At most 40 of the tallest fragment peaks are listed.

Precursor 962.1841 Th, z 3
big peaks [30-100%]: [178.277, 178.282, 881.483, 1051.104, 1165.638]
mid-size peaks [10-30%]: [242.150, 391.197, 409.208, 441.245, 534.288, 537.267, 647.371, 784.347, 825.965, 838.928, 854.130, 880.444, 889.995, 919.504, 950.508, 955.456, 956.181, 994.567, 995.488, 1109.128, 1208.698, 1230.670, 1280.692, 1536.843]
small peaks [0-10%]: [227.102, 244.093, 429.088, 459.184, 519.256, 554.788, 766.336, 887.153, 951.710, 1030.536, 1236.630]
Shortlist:
1) EPVTQDNPLLQLDNVTLLPHIGSATAK	90%
PTMs: none
Explained intensity: 51%
Backbone bonds with an ion: 9 of 26
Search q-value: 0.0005
Source protein: Probable 2-ketogluconate reductase (yvcT, O32264)
Protein's organism: Bacillus subtilis
Neutral mass: 2883.530 Da
Order taken from the database: E1-P2, V3-Q5, D6-N7, P8-L12, D13-V15, T16-L17, P19-H20, G22-K27
Marked peaks:
m/z 227.102: b2
m/z 242.150: internal-LQ
m/z 244.093: internal-QD
m/z 409.208: b4-H2O
m/z 441.245: y9²⁺
m/z 459.184: internal-TQDN
m/z 534.288: y6
m/z 537.267: b5-H2O
m/z 647.371: y7
m/z 766.336: b7-H2O
m/z 784.347: b7
m/z 881.483: y9
m/z 956.181: parent-H2O³⁺
m/z 994.567: y10
m/z 1051.104: y20²⁺
m/z 1165.638: y22²⁺
m/z 1208.698: y12
m/z 1536.843: y15

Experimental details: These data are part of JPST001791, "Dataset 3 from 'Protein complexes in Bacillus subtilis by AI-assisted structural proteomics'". Organism(s): Bacillus subtilis subsp. subtilis str. 168. Sample conditions: strain: 168; material: cells, soluble proteome; treatment: in-cell crosslinking with DSSO; extract: crosslinked peptides enriched by cation exchange and size exclusion chromatography. enzyme=trypsin. The measurements were made on Orbitrap Fusion Lumos.